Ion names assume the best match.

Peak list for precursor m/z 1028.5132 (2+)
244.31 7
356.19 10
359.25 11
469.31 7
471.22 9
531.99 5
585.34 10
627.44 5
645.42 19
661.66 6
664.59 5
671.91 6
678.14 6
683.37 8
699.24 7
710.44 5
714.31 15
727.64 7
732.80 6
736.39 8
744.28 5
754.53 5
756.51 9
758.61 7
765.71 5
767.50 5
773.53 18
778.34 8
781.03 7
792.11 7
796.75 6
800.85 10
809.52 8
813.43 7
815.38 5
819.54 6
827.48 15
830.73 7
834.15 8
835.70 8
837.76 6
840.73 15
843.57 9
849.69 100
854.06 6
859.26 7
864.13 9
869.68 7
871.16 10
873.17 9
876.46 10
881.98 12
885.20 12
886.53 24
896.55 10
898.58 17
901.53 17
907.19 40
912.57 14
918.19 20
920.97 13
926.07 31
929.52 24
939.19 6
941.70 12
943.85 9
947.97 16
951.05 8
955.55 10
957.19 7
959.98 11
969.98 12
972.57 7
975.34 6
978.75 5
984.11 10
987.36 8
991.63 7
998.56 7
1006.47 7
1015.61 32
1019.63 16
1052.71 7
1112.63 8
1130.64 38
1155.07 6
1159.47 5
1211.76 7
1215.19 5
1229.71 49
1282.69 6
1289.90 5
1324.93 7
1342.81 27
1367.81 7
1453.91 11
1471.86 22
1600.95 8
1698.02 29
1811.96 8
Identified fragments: 645.42: y6, 773.53: y7 +Q, 886.53: y8 +L, 1015.61: y9 +E, 1130.64: y10 +D, 1229.71: y11 +V, 1342.81: y12 +I, 671.91: y12^2+, 1471.86: y13 +E, 736.39: y13^2+, 1600.95: y14 +E, 1698.02: y15 +P, 849.69: y15^2+, 359.25: b4, 585.34: b6 +PE, 714.31: b7 +E, 827.48: b8 +I, 955.55: b18^2+, 469.31: y4-H2O, 627.44: y6-H2O, 756.51: y7-NH3, 998.56: y9-NH3, 1112.63: y10-H2O, 1211.76: y11-H2O, 1324.93: y12-H2O, 1453.91: y13-H2O, 840.73: y15-H2O^2+, 809.52: b8-H2O, 907.19: y16^2+ or b17^2+, 1019.63: precursor-H2O^2+
Candidate peptides:
1. SGVDPEEIVDELQGTRSPK [firm, 99%]
Modifications: none; Matched intensity: 49%; Neutral mass: 2055.012 Da; Order not shown by the fragments: S1-D4, G14-P18

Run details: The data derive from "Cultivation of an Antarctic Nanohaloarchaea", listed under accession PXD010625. Sample conditions: run type: fraction series; organism: Candidatus Nanohaloarchaeum antarcticus with Halorubrum lacusprofundi (enrichment co-culture); material: cells (whole cell protein extract); extract: SDS-PAGE gel slice, in-gel trypsin digest; fraction: gel slice 175-315 kDa. Protein cleavage by trypsin. For these measurements the instrument was Orbitrap Fusion Lumos. Fragment tolerance: 0.5 m/z.